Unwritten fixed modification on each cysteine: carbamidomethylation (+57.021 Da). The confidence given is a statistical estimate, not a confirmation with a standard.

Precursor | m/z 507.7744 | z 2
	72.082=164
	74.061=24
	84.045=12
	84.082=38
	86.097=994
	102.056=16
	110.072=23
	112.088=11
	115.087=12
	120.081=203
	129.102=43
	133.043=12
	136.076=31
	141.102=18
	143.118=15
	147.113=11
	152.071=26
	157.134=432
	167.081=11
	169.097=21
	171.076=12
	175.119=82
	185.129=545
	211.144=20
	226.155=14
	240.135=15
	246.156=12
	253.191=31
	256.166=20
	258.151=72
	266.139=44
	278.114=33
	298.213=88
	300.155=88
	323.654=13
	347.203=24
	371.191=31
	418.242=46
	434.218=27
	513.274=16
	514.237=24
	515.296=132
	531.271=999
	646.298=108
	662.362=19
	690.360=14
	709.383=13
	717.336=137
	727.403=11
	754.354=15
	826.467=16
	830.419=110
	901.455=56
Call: LALADPGMAR [99%]
Chemical formula: C43H75N13O13S
Calculated mass: 1013.5328 Da
Precursor mass error: +1.4 ppm
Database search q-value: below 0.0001
Protein's organism: Paracoccus denitrificans
Observed mass: 1013.534 Da
Residues whose order the peaks leave open: G7-M8
Ions assigned: 86.097 (imm. L/I), 112.088 (imm. R-NH3), 157.134 (a2), 175.119 (y1), 185.129 (b2), 246.156 (y2), 256.166 (internal-ALA), 266.139 (y5++), 298.213 (b3), 300.155 (internal-LAD), 323.654 (y6++), 371.191 (internal-ALAD), 434.218 (y4), 531.271 (y5), 646.298 (y6), 717.336 (y7), 830.419 (y8), 901.455 (y9)

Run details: Sample: Paracoccus denitrificans PD1222. Sample conditions: strain: PD1222; material: cells; time: mid-exponential phase; extract: SDS lysate, tryptic peptides (SP3). Protease for the digest: trypsin. Mass spectrometer: Q Exactive.